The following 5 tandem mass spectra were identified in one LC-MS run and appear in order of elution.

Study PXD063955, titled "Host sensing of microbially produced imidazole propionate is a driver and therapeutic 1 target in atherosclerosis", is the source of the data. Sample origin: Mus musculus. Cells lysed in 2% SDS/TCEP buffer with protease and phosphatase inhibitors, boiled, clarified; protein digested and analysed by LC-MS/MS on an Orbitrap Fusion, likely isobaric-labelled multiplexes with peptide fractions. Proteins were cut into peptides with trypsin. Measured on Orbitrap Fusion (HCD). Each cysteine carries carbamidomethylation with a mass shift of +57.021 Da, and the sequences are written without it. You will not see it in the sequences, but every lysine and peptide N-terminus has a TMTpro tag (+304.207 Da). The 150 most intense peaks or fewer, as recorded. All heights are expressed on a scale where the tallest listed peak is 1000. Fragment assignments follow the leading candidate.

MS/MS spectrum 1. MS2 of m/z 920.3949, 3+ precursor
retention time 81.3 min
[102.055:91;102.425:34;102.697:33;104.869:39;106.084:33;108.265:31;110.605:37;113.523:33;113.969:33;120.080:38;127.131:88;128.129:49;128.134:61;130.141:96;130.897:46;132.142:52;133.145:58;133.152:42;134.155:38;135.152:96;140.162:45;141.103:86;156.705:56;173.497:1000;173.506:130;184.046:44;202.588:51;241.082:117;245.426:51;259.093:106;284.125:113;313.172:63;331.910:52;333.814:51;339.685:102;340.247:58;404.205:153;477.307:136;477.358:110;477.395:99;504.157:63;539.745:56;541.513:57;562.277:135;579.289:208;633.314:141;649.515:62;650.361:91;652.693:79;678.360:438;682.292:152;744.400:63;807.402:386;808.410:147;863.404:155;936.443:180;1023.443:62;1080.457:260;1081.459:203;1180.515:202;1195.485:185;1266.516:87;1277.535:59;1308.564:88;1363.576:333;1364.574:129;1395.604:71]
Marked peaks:
m/z 678.360: b4
m/z 807.402: b5
m/z 1363.576: y13
m/z 1080.457: y10
m/z 579.289: b3
m/z 1081.459: y10 iso1
m/z 1180.515: b8
m/z 1195.485: y11
m/z 936.443: b6
m/z 863.404: y8
m/z 682.292: y13++
m/z 808.410: b5 iso1
m/z 633.314: y6
m/z 562.277: y5
m/z 1364.574: y13 iso1
m/z 241.082: int EE-H2O
m/z 284.125: int PAD
m/z 259.093: int EE
m/z 130.141: tag reporter
m/z 135.152: tag reporter
m/z 102.055: Imm-E
m/z 650.361: a4
m/z 127.131: tag reporter
m/z 1308.564: b10
m/z 1266.516: y12
m/z 1395.604: b11
m/z 1023.443: y9
m/z 128.134: tag reporter
m/z 133.145: tag reporter
m/z 132.142: tag reporter
m/z 128.129: tag reporter
m/z 133.152: tag reporter
m/z 134.155: tag reporter
Possible sequences:
  GGCVEEEDAGSPADGCTEAGGCLR isolated at M+1 [99%]
Modified residues: only the fixed ones; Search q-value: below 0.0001; Protein match: Insulin-like growth factor-binding protein 6 (Igfbp6, P47880); Residues: 43-66

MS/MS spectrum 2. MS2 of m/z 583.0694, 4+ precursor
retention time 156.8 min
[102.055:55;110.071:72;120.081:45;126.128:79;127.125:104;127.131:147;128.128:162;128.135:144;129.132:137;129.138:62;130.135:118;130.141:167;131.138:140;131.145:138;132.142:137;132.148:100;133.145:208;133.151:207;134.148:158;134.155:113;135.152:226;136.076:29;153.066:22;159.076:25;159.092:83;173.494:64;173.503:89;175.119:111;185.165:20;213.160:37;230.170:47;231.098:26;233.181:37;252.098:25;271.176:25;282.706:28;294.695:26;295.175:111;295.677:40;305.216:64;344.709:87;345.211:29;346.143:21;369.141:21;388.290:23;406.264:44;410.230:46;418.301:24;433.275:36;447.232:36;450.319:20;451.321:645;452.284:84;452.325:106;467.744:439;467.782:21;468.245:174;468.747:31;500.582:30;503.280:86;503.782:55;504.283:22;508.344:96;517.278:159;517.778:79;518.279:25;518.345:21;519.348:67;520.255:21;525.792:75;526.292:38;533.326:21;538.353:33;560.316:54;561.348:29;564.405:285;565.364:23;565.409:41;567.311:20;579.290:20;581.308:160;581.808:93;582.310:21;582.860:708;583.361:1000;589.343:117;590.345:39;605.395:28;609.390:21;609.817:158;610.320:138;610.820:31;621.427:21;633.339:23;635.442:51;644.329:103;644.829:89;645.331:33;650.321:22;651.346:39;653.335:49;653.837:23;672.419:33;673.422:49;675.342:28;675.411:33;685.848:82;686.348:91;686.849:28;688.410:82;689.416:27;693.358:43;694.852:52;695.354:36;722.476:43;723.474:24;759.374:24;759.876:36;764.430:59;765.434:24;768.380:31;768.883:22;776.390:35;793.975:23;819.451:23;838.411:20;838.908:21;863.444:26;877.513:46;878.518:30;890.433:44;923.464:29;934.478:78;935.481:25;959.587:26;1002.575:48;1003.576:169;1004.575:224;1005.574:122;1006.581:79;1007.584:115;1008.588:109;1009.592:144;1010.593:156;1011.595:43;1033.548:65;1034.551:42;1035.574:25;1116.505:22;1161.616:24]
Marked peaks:
m/z 451.321: y1
m/z 467.744: b5++
m/z 564.405: y2
m/z 135.152: tag reporter
m/z 133.145: tag reporter
m/z 133.151: tag reporter
m/z 468.245: b5++ iso1
m/z 130.141: tag reporter
m/z 128.128: tag reporter
m/z 581.308: b7++
m/z 517.278: b6++
m/z 609.817: b8++
m/z 134.148: tag reporter
m/z 127.131: tag reporter
m/z 128.135: tag reporter
m/z 131.138: tag reporter
m/z 131.145: tag reporter
m/z 610.320: b8++ iso1
m/z 129.132: tag reporter
m/z 132.142: tag reporter
m/z 130.135: tag reporter
m/z 589.343: b2
m/z 134.155: tag reporter
m/z 295.175: b2++
m/z 452.325: y1 iso1
m/z 127.125: tag reporter
m/z 644.329: b9-H2O++
m/z 132.148: tag reporter
m/z 581.808: b7++ iso1
m/z 644.829: b9-H2O++ iso1
m/z 344.709: b3++
m/z 452.284: b1
m/z 688.410: b3
m/z 126.128: tag reporter
m/z 517.778: b6++ iso1
m/z 934.478: b5
m/z 110.071: Imm-H
m/z 1033.548: b6
m/z 305.216: intact tag
m/z 129.138: tag reporter
m/z 102.055: Imm-E
m/z 694.852: b10-H2O++
m/z 635.442: y3
m/z 653.335: b9++
m/z 410.230: b4++
m/z 120.081: Imm-F
m/z 722.476: y4
m/z 1034.551: b6 iso1
m/z 565.409: y2 iso1
m/z 295.677: b2++ iso1
m/z 590.345: b2 iso1
m/z 759.876: b11-H2O++ iso1
m/z 695.354: b10-H2O++ iso1
m/z 645.331: b9-H2O++ iso2
m/z 768.380: b11++
m/z 468.747: b5++ iso2
m/z 610.820: b8++ iso2
m/z 561.348: a2
m/z 345.211: b3++ iso1
m/z 282.706: y2++
m/z 689.416: b3 iso1
m/z 231.098: int TE
m/z 159.076: int AS
m/z 518.279: b6++ iso2
m/z 935.481: b5 iso1
m/z 723.474: y4 iso1
m/z 1161.616: b7
m/z 759.374: b11-H2O++
m/z 819.451: b4
m/z 653.837: b9++ iso1
m/z 768.883: b11++ iso1
m/z 346.143: int VMD
m/z 838.908: b13-H2O++ iso1
m/z 582.310: b7++ iso2
m/z 838.411: b13-H2O++
Possible sequences:
  FHVMDVQGSTEASAIK isolated at M+1 [99%]
Modified residues: only the fixed ones; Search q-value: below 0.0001; Protein match: Protein disulfide-isomerase A4 (Pdia4, P08003); Residues: 364-379

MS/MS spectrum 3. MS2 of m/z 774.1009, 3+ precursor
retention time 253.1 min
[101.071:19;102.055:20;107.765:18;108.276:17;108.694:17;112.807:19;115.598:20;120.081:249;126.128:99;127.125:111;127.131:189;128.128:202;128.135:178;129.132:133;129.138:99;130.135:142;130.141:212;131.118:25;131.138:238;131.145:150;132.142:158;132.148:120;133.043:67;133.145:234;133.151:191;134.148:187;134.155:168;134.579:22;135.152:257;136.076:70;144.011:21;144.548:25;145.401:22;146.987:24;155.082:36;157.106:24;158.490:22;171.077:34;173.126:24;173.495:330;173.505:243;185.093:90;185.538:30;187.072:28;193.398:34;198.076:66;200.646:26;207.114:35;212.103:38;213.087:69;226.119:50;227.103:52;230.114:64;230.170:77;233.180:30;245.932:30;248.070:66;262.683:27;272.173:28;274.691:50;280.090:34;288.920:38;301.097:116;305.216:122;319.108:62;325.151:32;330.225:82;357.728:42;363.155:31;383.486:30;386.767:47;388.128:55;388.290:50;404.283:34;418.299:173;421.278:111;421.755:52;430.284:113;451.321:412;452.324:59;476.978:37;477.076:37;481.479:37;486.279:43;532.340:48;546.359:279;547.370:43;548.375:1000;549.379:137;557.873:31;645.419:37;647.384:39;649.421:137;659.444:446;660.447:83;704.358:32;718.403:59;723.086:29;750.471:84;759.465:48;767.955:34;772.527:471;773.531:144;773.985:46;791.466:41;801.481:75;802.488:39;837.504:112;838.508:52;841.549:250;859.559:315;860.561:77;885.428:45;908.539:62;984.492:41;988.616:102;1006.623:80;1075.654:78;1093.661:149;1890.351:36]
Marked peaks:
m/z 548.375: y2
m/z 659.444: b3
m/z 451.321: y1
m/z 859.559: b5
m/z 546.359: b2
m/z 135.152: tag reporter
m/z 841.549: b5-H2O
m/z 120.081: Imm-F
m/z 131.138: tag reporter
m/z 133.145: tag reporter
m/z 130.141: tag reporter
m/z 128.128: tag reporter
m/z 133.151: tag reporter
m/z 127.131: tag reporter
m/z 134.148: tag reporter
m/z 128.135: tag reporter
m/z 418.299: b1
m/z 134.155: tag reporter
m/z 132.142: tag reporter
m/z 131.145: tag reporter
m/z 1093.661: b7
m/z 130.135: tag reporter
m/z 549.379: y2 iso1
m/z 649.421: y3
m/z 129.132: tag reporter
m/z 305.216: intact tag
m/z 132.148: tag reporter
m/z 301.097: int CGT-H2O
m/z 837.504: y5
m/z 127.125: tag reporter
m/z 988.616: b6-H2O
m/z 129.138: tag reporter
m/z 126.128: tag reporter
m/z 750.471: y4
m/z 660.447: b3 iso1
m/z 1006.623: b6
m/z 1075.654: b7-H2O
m/z 860.561: b5 iso1
m/z 133.043: Imm-C(cam)
m/z 248.070: int SC
m/z 230.114: int GTA
m/z 908.539: y6
m/z 319.108: int CGT
m/z 452.324: y1 iso1
m/z 838.508: y5 iso1
m/z 274.691: y2++
m/z 212.103: int GTA-H2O
m/z 101.071: Imm-Q
Possible sequences:
  LQLLSFSCGTASTTPK isolated at M+1 [99%]
Modified residues: only the fixed ones; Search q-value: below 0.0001; Protein match: Maternal embryonic leucine zipper kinase (Melk, Q61846); Residues: 332-347

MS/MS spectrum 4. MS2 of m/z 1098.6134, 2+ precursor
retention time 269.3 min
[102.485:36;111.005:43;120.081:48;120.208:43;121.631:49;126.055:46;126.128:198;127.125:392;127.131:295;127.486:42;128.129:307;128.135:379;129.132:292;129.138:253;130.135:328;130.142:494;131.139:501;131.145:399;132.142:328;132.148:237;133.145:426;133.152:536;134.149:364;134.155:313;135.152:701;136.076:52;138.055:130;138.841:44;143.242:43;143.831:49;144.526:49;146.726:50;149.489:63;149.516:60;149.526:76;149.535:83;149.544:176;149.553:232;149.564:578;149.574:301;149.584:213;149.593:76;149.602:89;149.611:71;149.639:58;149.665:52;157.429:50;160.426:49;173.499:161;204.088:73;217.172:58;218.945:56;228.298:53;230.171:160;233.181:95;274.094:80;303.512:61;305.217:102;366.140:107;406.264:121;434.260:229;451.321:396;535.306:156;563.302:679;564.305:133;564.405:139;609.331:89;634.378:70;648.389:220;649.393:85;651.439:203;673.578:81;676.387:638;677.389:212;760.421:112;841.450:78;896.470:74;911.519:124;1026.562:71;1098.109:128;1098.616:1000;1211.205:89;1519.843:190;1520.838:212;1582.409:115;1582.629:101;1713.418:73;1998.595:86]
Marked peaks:
m/z 1098.616: p++ iso1
m/z 135.152: tag reporter
m/z 563.302: b2
m/z 676.387: b3
m/z 133.152: tag reporter
m/z 131.139: tag reporter
m/z 130.142: tag reporter
m/z 133.145: tag reporter
m/z 131.145: tag reporter
m/z 451.321: y1
m/z 127.125: tag reporter
m/z 128.135: tag reporter
m/z 134.149: tag reporter
m/z 132.142: tag reporter
m/z 130.135: tag reporter
m/z 134.155: tag reporter
m/z 128.129: tag reporter
m/z 127.131: tag reporter
m/z 129.132: tag reporter
m/z 129.138: tag reporter
m/z 132.148: tag reporter
m/z 434.260: b1
m/z 648.389: a3
m/z 677.389: b3 iso1
m/z 1520.838: y11 iso1
m/z 651.439: y3
m/z 126.128: tag reporter
m/z 1519.843: y11
m/z 535.306: a2
m/z 564.405: y2
m/z 564.305: b2 iso1
m/z 1098.109: p++
m/z 911.519: y5
m/z 406.264: a1
m/z 760.421: y11++
m/z 305.217: intact tag
m/z 609.331: int PPSVLD
m/z 649.393: a3 iso1
Possible sequences:
  EELPPSVLDEMSLK isolated at M+1 [99%]
Modified residues: only the fixed ones; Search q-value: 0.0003; Protein match: Caspase-8 (Casp8, O89110); Residues: 193-206

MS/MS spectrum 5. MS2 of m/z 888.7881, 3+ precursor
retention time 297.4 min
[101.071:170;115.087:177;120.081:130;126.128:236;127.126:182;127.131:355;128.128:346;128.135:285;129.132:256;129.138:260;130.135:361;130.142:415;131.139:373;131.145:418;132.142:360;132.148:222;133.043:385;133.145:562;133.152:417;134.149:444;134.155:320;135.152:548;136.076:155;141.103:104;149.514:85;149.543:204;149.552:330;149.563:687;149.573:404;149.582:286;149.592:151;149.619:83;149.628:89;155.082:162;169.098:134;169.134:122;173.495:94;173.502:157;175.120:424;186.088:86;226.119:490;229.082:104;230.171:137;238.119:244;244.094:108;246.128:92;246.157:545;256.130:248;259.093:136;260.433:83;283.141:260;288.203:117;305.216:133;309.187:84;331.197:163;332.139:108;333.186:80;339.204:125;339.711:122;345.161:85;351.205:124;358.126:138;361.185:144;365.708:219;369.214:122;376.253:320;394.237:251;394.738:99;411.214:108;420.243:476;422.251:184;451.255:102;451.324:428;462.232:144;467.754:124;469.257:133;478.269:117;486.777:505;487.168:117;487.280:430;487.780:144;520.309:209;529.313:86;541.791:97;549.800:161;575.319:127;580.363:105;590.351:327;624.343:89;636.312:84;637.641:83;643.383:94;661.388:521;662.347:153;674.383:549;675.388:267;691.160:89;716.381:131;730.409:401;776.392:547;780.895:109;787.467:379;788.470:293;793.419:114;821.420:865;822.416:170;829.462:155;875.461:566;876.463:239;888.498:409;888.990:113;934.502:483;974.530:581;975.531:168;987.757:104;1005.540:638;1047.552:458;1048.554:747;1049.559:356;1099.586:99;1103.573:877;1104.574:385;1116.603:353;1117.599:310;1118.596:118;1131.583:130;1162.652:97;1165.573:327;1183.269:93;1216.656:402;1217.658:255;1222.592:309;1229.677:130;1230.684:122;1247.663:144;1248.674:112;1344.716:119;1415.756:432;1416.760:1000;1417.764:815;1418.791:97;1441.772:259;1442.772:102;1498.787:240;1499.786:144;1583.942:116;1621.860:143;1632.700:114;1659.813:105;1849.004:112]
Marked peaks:
m/z 1103.573: y10
m/z 821.420: b5
m/z 1005.540: b7
m/z 974.530: y9
m/z 875.461: y8
m/z 133.145: tag reporter
m/z 135.152: tag reporter
m/z 776.392: y7
m/z 661.388: b4
m/z 934.502: b6
m/z 420.243: b1
m/z 134.149: tag reporter
m/z 175.120: y1
m/z 131.145: tag reporter
m/z 133.152: tag reporter
m/z 130.142: tag reporter
m/z 1216.656: y11
m/z 133.043: Imm-C(cam)
m/z 1104.574: y10 iso1
m/z 131.139: tag reporter
m/z 130.135: tag reporter
m/z 132.142: tag reporter
m/z 127.131: tag reporter
m/z 128.128: tag reporter
m/z 1165.573: b8
m/z 590.351: b3
m/z 134.155: tag reporter
m/z 1222.592: b9
m/z 128.135: tag reporter
m/z 129.138: tag reporter
m/z 283.141: int GPQ
m/z 1441.772: y13
m/z 129.132: tag reporter
m/z 1217.658: y11 iso1
m/z 1498.787: y14
m/z 876.463: y8 iso1
m/z 126.128: tag reporter
m/z 132.148: tag reporter
m/z 127.126: tag reporter
m/z 101.071: Imm-Q
m/z 822.416: b5 iso1
m/z 975.531: y9 iso1
m/z 662.347: y6
m/z 361.185: y3
m/z 1499.786: y14 iso1
m/z 462.232: y4
m/z 305.216: intact tag
m/z 575.319: y5
m/z 339.204: int PQL
m/z 1344.716: y12
m/z 793.419: a5
m/z 1442.772: y13 iso1
m/z 345.161: int LAC
Possible sequences:
  N[Deamidated]GLACLACGPQLEVVNSLTGER isolated at M+1 [90%]
Modified residues: deamidation on N1; Protein match: Protein ELYS (Ahctf1, Q8CJF7); Residues: 43-64